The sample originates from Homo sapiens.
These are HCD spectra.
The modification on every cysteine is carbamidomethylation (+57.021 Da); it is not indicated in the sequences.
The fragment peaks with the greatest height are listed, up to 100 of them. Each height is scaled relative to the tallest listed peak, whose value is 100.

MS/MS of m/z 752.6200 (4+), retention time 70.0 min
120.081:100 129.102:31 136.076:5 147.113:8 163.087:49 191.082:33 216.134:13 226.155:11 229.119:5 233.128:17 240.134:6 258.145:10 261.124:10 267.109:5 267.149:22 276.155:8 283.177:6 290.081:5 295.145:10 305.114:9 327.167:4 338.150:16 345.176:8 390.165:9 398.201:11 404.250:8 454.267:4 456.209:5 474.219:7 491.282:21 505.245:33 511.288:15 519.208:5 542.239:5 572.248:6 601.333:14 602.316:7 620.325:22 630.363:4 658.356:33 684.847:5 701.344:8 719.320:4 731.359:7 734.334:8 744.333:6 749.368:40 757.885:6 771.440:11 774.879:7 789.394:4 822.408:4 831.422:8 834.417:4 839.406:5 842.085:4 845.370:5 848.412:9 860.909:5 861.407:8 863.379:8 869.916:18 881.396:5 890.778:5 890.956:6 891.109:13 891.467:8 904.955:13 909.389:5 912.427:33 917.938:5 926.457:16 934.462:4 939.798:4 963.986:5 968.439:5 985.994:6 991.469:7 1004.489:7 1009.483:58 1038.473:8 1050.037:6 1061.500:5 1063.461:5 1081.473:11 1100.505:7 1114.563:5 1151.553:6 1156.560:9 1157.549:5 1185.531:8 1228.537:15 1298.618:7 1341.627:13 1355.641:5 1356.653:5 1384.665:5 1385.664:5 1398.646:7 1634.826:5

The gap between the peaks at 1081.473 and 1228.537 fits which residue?
The spacing comes out at 147.064. That corresponds to phenylalanine (F), residue mass 147.068.

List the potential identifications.
  [+43.0058]-FFFGTHETAFLGPKDLFPYEESKEK (0.99)

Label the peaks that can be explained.
120.081 = Imm-F | 129.102 = y1-H2O | 136.076 = Imm-Y | 147.113 = y1 | 163.087 = a1 | 191.082 = b1 | 216.134 = int. SK | 226.155 = int. PK | 229.119 = int. DL | 233.128 = int. PY-CO | 258.145 = y2-H2O | 261.124 = int. PY | 267.109 = int. HE | 267.149 = int. FF-CO | 276.155 = y2 | 283.177 = int. GPK | 295.145 = int. FF | 327.167 = int. ESK-H2O | 338.150 = b2 | 345.176 = int. ESK | 390.165 = int. PYE | 398.201 = int. GPKD | 404.250 = y3 | 454.267 = int. PKDL | 474.219 = int. EESK | 491.282 = y4 | 505.245 = y8++ | 519.208 = int. PYEE | 542.239 = b4 | 601.333 = int. PKDLF | 602.316 = y5-H2O | 620.325 = y5 | 731.359 = y6-H2O | 734.334 = int. PYEESK | 749.368 = y6 | 860.909 = b15-H2O++ | 861.407 = b15-NH3++ | 869.916 = b15++ | 881.396 = a7 | 890.778 = y23+++ | 891.109 = y23+++ isotope | 909.389 = b7 | 912.427 = y7 | 917.938 = b16-NH3++ | 926.457 = b16++ | 939.798 = y24+++ | 991.469 = y8-H2O | 1009.483 = y8 | 1050.037 = y18++ | 1063.461 = b9-H2O | 1081.473 = b9 | 1114.563 = y19++ | 1156.560 = y9 | 1228.537 = b10 | 1341.627 = b11 | 1384.665 = y11 | 1385.664 = y11 isotope | 1398.646 = b12

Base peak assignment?
Ion Imm-F is the peak at m/z 120.081: the immonium ion of phenylalanine.